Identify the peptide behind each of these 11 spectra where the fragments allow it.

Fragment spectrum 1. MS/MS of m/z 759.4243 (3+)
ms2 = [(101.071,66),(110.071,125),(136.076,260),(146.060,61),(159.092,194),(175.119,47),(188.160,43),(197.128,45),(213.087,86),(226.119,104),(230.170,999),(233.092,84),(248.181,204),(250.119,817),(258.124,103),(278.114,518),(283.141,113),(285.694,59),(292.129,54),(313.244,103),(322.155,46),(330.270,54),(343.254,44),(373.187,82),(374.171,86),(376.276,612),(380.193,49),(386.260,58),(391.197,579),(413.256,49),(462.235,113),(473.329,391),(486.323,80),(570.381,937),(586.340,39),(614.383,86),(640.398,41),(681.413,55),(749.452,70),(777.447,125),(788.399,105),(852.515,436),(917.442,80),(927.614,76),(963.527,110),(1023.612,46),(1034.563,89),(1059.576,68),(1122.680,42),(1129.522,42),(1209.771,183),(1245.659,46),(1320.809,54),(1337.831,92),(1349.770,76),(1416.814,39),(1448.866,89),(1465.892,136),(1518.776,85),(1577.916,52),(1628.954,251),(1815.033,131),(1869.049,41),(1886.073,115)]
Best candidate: NYLAWYQQK(tmt)PGQPPK(tmt) (0.99)
Formula: C102[13C]8H164N24[15N]2O26; Order not fixed by the main ion series: N1-Y2, P10-Q12
Peak assignments: 230.170 -> tag ion, 570.381 -> y3, 250.119 -> a2, 376.276 -> y1, 391.197 -> b3, 278.114 -> b2, 852.515 -> y6, 473.329 -> y2, 136.076 -> imm(Y), 1628.954 -> y10, 159.092 -> imm(W), 1209.771 -> y7, 1465.892 -> y9, 1815.033 -> y11, 777.447 -> internal YQQK(tmt), 1886.073 -> y12, 462.235 -> b4, 283.141 -> internal PGQ, 226.119 -> internal QP, 258.124 -> internal AW, 1337.831 -> y8, 1448.866 -> y9-NH3, 614.383 -> internal QQK(tmt), 374.171 -> b3-NH3, 373.187 -> b3-H2O, 486.323 -> internal QK(tmt), 101.071 -> imm(Q), 285.694 -> y3^2, 681.413 -> y4-NH3, 292.129 -> internal YQ, 1320.809 -> y8-NH3, 380.193 -> internal PGQP, 1869.049 -> y12-NH3, 640.398 -> internal QK(tmt)PG

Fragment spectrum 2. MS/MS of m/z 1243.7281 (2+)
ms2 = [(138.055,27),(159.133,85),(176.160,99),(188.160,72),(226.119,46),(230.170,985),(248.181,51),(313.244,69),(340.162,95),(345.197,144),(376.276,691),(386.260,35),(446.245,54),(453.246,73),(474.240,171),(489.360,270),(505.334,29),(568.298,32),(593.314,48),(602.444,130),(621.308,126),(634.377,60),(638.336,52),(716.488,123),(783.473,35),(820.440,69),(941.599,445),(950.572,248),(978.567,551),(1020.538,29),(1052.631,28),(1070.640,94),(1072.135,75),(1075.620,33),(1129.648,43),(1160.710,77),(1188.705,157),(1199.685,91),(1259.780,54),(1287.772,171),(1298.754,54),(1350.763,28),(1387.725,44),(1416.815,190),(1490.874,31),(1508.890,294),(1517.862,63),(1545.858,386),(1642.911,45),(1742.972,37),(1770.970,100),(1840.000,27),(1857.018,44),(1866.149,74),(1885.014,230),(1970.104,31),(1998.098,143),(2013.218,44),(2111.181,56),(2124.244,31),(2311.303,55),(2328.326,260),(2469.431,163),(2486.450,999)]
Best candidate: (tmt)-DEFK(tmt)PLVEEPQNLIK(tmt) (0.99)
Formula: C106[13C]12H191N22[15N]3O32; Order not fixed by the main ion series: none
Peak assignments: 2486.450 -> parent, 230.170 -> tag ion, 376.276 -> y1, 978.567 -> b4, 941.599 -> y6, 1545.858 -> b9, 1508.890 -> y11, 489.360 -> y2, 950.572 -> a4, 1885.014 -> b12, 1416.815 -> b8, 474.240 -> b2, 1287.772 -> b7, 1188.705 -> b6, 345.197 -> b1, 1998.098 -> b13, 602.444 -> y3, 621.308 -> b3, 716.488 -> y4, 1770.970 -> b11, 340.162 -> internal PQN, 1070.640 -> y7, 1199.685 -> y8, 1160.710 -> a6, 1866.149 -> y12, 453.246 -> internal PQNL, 1517.862 -> a9, 634.377 -> internal EFK(tmt), 2111.181 -> b14, 1259.780 -> a7, 1298.754 -> y9, 446.245 -> a2, 593.314 -> a3, 226.119 -> internal PQ, 1642.911 -> b10, 1857.018 -> a12, 2013.218 -> y13, 1742.972 -> a11, 1075.620 -> b5, 568.298 -> internal PLVEE, 1490.874 -> y11-H2O, 1970.104 -> a13, 2124.244 -> y14-H2O, 505.334 -> internal FK(tmt), 1052.631 -> y7-H2O

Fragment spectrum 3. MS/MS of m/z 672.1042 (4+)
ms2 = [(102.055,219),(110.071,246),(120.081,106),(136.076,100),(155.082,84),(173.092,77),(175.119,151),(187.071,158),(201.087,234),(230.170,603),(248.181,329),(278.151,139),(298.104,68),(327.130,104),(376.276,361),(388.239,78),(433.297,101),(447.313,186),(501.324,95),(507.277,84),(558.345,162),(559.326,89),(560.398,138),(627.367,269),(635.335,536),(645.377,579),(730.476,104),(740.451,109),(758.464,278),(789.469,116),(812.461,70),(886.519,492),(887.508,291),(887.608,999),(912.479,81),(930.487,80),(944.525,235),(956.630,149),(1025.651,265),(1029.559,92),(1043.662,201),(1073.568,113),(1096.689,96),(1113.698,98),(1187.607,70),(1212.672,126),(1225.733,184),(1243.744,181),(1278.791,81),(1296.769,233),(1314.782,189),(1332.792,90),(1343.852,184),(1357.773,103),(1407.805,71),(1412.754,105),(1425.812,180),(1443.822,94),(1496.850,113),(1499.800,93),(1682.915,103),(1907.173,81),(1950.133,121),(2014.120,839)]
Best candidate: (tmt)-ASLGSLEGEAEAEASS(ph)PK(tmt)GK(tmt) (0.95)
Formula: C103[13C]12H193N25[15N]3O42P; Order not fixed by the main ion series: A1-S2, A10-E11, A12-E13, A14-S16, P17-K18
Peak assignments: 887.608 -> y4, 230.170 -> tag ion, 645.377 -> b5, 376.276 -> y1, 887.508 -> b7, 758.464 -> b6, 627.367 -> b5-H2O, 944.525 -> b8, 102.055 -> imm(E), 1043.662 -> y6-H3PO4, 1314.782 -> y9-H3PO4, 1243.744 -> y8-H3PO4, 558.345 -> b4, 956.630 -> y5-H3PO4, 1212.672 -> y7, 1073.568 -> b9, 740.451 -> b6-H2O, 1412.754 -> y9, 433.297 -> y2, 501.324 -> b3, 1443.822 -> y10-H3PO4, 388.239 -> b2

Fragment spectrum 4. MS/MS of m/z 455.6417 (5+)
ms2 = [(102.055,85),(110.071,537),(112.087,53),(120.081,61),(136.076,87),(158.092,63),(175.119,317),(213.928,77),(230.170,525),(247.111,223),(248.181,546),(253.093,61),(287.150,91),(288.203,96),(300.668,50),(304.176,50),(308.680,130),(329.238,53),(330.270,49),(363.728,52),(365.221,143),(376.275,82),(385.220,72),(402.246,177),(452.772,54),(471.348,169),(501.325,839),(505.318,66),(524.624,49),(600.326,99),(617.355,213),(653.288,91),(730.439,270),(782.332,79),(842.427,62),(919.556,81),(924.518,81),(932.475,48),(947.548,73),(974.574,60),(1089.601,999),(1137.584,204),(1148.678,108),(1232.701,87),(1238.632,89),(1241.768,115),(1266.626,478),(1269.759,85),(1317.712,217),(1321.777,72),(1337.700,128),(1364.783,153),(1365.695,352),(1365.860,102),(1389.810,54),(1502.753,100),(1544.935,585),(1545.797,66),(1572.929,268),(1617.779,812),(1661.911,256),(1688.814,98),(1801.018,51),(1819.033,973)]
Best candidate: (tmt)-VTHRPSDDEVHDAALNLR (0.99)
Formula: C93[13C]4H157N30[15N]O32; Order not fixed by the main ion series: T2-D8, A14-L15
Peak assignments: 1617.779 -> b12, 110.071 -> imm(H), 230.170 -> tag ion, 1266.626 -> b9, 1365.695 -> b10, 175.119 -> y1, 1137.584 -> b8, 402.246 -> y3, 1337.700 -> a10, 1502.753 -> b11, 1688.814 -> b13, 288.203 -> y2, 1238.632 -> a9, 102.055 -> imm(E), 385.220 -> y3-NH3, 158.092 -> y1-NH3, 112.087 -> imm(R-NH3), 329.238 -> b1

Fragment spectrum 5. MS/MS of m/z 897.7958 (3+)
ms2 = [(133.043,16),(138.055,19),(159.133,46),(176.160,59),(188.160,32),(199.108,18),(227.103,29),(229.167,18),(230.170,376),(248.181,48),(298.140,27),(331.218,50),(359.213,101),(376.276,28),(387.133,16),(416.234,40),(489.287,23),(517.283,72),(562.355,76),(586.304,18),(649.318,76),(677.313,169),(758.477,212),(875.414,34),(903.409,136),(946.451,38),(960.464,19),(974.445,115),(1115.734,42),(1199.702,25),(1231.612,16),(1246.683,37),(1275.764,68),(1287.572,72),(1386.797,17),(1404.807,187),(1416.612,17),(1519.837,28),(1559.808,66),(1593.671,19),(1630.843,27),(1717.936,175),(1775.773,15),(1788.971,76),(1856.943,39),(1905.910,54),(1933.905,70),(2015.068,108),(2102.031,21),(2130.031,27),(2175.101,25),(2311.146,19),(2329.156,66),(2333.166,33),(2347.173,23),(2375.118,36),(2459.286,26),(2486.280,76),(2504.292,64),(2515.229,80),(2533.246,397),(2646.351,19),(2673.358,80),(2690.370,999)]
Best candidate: (tmt)-EGTC(cam)PEAPTDEC(cam)K(tmt)PVK(tmt)W (0.99)
Formula: C109[13C]12H190N25[15N]3O36S2; Order not fixed by the main ion series: P5-E6, P8-T9, K16-W17
Peak assignments: 230.170 -> tag ion, 758.477 -> y4, 1404.807 -> y7, 1717.936 -> y10, 677.313 -> b4, 903.409 -> b6, 974.445 -> b7, 2015.068 -> y13, 359.213 -> b1, 562.355 -> y2, 649.318 -> a4, 1788.971 -> y11, 1287.572 -> b10, 517.283 -> b3, 1933.905 -> b13, 1275.764 -> y6, 1905.910 -> a13, 331.218 -> y3^2, 1115.734 -> y5, 416.234 -> b2, 946.451 -> a7, 875.414 -> a6, 2333.166 -> y16, 1519.837 -> y8, 2130.031 -> b15, 298.140 -> internal PEA, 2175.101 -> y14, 489.287 -> a3, 2102.031 -> a15, 960.464 -> internal PTDEC(cam)K(tmt), 1416.612 -> b11, 1386.797 -> y7-H2O, 387.133 -> internal C(cam)PE, 133.043 -> imm(C(cam))

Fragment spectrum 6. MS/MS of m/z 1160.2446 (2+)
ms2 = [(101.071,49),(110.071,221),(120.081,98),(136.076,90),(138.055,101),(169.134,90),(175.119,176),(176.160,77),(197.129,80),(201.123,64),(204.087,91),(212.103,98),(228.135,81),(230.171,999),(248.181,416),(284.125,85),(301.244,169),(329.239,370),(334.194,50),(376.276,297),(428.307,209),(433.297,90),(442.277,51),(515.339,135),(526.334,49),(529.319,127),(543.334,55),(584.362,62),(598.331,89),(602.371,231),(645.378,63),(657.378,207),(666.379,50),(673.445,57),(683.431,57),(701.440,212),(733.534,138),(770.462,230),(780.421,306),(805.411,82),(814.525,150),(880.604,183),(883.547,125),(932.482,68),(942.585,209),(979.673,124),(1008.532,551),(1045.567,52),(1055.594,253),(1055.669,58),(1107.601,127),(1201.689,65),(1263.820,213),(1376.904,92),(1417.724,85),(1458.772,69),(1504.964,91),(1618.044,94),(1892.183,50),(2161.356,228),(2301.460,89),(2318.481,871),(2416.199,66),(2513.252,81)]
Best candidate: (tmt)-VVSSVLQLGNIVFK(tmt)K(tmt) at M+1 (0.99)
Formula: C100[13C]12H191N22[15N]3O26; Order not fixed by the main ion series: G9-I11
Peak assignments: 230.171 -> tag ion, 2318.481 -> parent, 329.239 -> b1, 376.276 -> y1, 602.371 -> b4, 1263.820 -> y7, 701.440 -> b5, 428.307 -> b2, 942.585 -> b7, 880.604 -> y3, 301.244 -> a1, 814.525 -> b6, 733.534 -> y2, 515.339 -> b3, 979.673 -> y4, 120.081 -> imm(F), 1618.044 -> y10, 1376.904 -> y8, 1504.964 -> y9, 584.362 -> b4-H2O, 1055.669 -> b8, 683.431 -> b5-H2O, 673.445 -> a5, 101.071 -> imm(Q)

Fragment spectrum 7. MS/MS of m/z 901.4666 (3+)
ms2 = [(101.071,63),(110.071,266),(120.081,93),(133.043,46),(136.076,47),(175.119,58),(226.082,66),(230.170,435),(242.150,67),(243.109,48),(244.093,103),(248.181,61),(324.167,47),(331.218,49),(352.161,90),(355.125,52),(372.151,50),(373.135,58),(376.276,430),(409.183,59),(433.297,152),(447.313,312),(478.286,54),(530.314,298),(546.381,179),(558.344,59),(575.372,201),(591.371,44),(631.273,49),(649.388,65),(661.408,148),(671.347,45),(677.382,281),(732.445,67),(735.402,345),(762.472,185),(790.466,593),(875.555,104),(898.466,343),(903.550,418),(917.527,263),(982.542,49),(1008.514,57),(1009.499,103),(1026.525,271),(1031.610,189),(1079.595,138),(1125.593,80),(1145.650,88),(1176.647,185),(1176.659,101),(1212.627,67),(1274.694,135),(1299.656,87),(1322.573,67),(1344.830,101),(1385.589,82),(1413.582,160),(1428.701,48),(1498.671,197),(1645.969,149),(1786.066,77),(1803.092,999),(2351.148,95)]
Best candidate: K(tmt)GDFLLQNEESSVQYC(cam)QAK(tmt) (0.98)
Formula: C112[13C]8H190N28[15N]2O38S; Order not fixed by the main ion series: K1-D3
Peak assignments: 790.466 -> b5, 230.170 -> tag ion, 376.276 -> y1, 903.550 -> b6, 735.402 -> y4, 898.466 -> y5, 447.313 -> y2, 530.314 -> b3, 677.382 -> b4, 1026.525 -> y6, 575.372 -> y3, 1031.610 -> b7, 762.472 -> a5, 1274.694 -> b9, 875.555 -> a6, 1009.499 -> y6-NH3, 244.093 -> internal NE, 120.081 -> imm(F), 1145.650 -> b8, 1299.656 -> y9, 1125.593 -> y7, 242.150 -> internal LQ, 1212.627 -> y8, 226.082 -> internal NE-H2O, 649.388 -> a4, 101.071 -> imm(Q), 558.344 -> y3-NH3, 373.135 -> internal NEE, 355.125 -> internal NEE-H2O, 372.151 -> internal QNE, 1428.701 -> y10, 243.109 -> internal QN, 136.076 -> imm(Y), 133.043 -> imm(C(cam))

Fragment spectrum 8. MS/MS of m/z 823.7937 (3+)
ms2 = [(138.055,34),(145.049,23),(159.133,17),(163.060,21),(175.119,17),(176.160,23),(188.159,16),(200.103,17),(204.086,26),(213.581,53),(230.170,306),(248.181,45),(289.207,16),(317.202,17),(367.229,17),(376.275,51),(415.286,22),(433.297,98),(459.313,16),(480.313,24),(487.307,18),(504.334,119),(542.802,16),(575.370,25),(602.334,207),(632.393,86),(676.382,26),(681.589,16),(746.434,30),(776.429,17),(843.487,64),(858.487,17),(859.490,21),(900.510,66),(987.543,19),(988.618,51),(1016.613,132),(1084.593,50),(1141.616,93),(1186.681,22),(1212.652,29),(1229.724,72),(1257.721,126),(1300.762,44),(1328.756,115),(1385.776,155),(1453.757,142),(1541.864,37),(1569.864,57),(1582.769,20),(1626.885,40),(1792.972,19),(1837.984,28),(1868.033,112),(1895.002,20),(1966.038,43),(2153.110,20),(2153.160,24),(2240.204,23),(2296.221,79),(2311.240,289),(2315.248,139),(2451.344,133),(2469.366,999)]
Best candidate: (tmt)-SGLDGK(tmt)P(ox)GAAGPSGPNGAAGK(tmt) (0.75)
Peak assignments: 2469.366 -> parent, 230.170 -> tag ion, 602.334 -> b4, 1385.776 -> b11, 1453.757 -> y15, 1016.613 -> b6, 1257.721 -> b9, 504.334 -> y3, 1328.756 -> b10, 1868.033 -> y17, 433.297 -> y2, 1141.616 -> y11, 632.393 -> y5, 1229.724 -> a9, 900.510 -> y8, 843.487 -> y7, 1569.864 -> b13, 988.618 -> a6, 376.275 -> y1, 1084.593 -> y10, 1300.762 -> a10, 1966.038 -> b18, 1626.885 -> b14, 1541.864 -> a13, 746.434 -> y6, 1212.652 -> y12, 1837.984 -> b16, 575.370 -> y4, 2153.160 -> y20, 415.286 -> y2-H2O, 1186.681 -> b8, 1895.002 -> b17, 987.543 -> y9, 487.307 -> b3, 776.429 -> b13-H2O^2, 317.202 -> b1, 200.103 -> internal GAA, 542.802 -> y10^2, 459.313 -> a3, 289.207 -> a1

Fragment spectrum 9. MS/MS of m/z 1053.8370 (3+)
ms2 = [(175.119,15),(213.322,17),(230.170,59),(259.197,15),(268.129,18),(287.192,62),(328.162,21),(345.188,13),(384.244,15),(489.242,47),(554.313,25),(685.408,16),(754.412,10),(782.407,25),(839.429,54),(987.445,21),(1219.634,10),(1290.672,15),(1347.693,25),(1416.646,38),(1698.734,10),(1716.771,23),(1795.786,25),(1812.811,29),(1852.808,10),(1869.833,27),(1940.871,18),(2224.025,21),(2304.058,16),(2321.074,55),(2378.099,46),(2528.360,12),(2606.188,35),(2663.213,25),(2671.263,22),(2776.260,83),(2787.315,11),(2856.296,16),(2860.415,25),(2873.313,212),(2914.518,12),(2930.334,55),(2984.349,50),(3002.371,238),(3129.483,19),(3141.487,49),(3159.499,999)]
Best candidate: (tmt)-GPP(ox)GPMGPP(ox)GLAGPP(ox)GESGREGAP(ox)GAEGSP(ox)GR (0.40)
Peak assignments: 3159.499 -> parent, 2873.313 -> y31, 2776.260 -> y30, 287.192 -> b1, 230.170 -> tag ion, 2321.074 -> y25, 839.429 -> b7, 489.242 -> y5, 2378.099 -> y26, 1416.646 -> y15, 2606.188 -> y28, 1812.811 -> y19, 1869.833 -> y20, 2663.213 -> y29, 1347.693 -> b13, 1795.786 -> y19-NH3, 782.407 -> b6, 554.313 -> b4, 2671.263 -> b27, 2224.025 -> y24, 328.162 -> y3-NH3, 987.445 -> y11, 268.129 -> internal PP(ox)G, 1940.871 -> y21, 2304.058 -> y25-NH3, 2856.296 -> y31-NH3, 175.119 -> y1, 384.244 -> b2, 1290.672 -> b12, 259.197 -> a1, 345.188 -> y3, 754.412 -> a6, 1698.734 -> y18-NH3, 1219.634 -> b11, 1852.808 -> y20-NH3

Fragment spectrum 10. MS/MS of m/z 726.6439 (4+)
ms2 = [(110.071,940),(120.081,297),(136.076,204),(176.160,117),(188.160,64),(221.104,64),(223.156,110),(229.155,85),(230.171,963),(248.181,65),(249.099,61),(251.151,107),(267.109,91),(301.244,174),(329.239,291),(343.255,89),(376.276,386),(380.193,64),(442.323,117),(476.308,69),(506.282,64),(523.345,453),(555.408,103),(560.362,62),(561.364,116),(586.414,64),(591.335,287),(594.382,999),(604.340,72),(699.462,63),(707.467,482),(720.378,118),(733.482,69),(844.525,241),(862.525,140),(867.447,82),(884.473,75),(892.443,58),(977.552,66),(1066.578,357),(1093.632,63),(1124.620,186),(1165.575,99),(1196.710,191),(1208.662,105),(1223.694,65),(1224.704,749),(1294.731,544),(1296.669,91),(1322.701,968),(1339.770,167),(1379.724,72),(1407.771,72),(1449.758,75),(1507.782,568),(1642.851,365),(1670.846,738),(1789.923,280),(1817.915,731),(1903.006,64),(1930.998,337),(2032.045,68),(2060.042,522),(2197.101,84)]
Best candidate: (tmt)-FETEK(tmt)NN(deam)GAGYFLEHLAFK(tmt) (0.95)
Formula: C127[13C]12H206N27[15N]3O37; Order not fixed by the main ion series: F1-E2, T3-K5, A9-G10
Peak assignments: 594.382 -> y3, 1322.701 -> b7, 230.171 -> tag ion, 110.071 -> imm(H), 1670.846 -> b11, 1817.915 -> b12, 1507.782 -> b10, 2060.042 -> b14, 707.467 -> y4, 523.345 -> y2, 376.276 -> y1, 1642.851 -> a11, 1930.998 -> b13, 120.081 -> imm(F), 1789.923 -> a12, 844.525 -> y5, 136.076 -> imm(Y), 223.156 -> internal HL-CO, 251.151 -> internal HL, 267.109 -> internal EH, 2197.101 -> b15, 1379.724 -> b8, 604.340 -> b6^2, 2032.045 -> a14, 1903.006 -> a13, 506.282 -> b2, 380.193 -> internal LEH, 1093.632 -> b5, 249.099 -> internal EH-H2O

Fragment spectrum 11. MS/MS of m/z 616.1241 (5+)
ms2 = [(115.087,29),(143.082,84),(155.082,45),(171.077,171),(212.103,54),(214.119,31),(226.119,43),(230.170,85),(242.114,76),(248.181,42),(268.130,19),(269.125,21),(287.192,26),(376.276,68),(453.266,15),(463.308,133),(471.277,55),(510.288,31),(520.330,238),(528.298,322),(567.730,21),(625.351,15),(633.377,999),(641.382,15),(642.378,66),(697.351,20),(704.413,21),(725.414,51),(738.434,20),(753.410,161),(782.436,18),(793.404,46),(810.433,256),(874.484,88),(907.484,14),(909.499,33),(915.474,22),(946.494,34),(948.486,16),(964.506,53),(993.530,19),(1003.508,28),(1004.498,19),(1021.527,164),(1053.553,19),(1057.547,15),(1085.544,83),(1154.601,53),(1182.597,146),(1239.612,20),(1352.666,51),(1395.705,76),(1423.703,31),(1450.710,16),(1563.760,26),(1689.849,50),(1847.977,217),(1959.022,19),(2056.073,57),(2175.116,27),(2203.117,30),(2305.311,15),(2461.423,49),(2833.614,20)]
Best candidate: (tmt)-GPSGPQGPGGPP(ox)GP(ox)K(tmt)GNSGEP(ox)GAP(ox)GSK(tmt) (0.55) or (tmt)-GPSGPQGPGGP(ox)P(ox)GPK(tmt)GNSGEP(ox)GAP(ox)GSK(tmt) (0.10)
Peak assignments (best match): 633.377 -> y4, 528.298 -> b4, 810.433 -> b7, 520.330 -> y3, 171.077 -> internal P(ox)G, 1021.527 -> b10, 753.410 -> b6, 463.308 -> y2, 874.484 -> y7, 230.170 -> tag ion, 143.082 -> internal P(ox)G-CO, 1395.705 -> y26^2, 242.114 -> internal PSG, 376.276 -> y1, 642.378 -> internal P(ox)K(tmt)GN, 2056.073 -> y17, 471.277 -> b3, 212.103 -> internal GPG, 964.506 -> b9, 725.414 -> a6, 793.404 -> b7-NH3, 155.082 -> internal GP, 226.119 -> internal PQ, 946.494 -> b9-H2O, 510.288 -> b4-H2O, 2203.117 -> b20, 2175.116 -> a20, 287.192 -> b1, 704.413 -> y5, 269.125 -> internal GPGG, 738.434 -> internal PP(ox)GP(ox)K(tmt), 993.530 -> a10, 1959.022 -> y16, 268.130 -> internal GPP(ox), 1004.498 -> b10-NH3, 782.436 -> a7, 625.351 -> b5, 641.382 -> internal P(ox)GP(ox)K(tmt), 453.266 -> b3-H2O, 907.484 -> b8

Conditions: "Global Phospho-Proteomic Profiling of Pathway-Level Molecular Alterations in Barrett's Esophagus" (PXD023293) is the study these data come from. Sample: Homo sapiens. enzyme=trypsin. Spectra were acquired on Q Exactive HF-X. Multiply charged fragments may be listed at their singly charged m/z, since the data were charge-deconvoluted.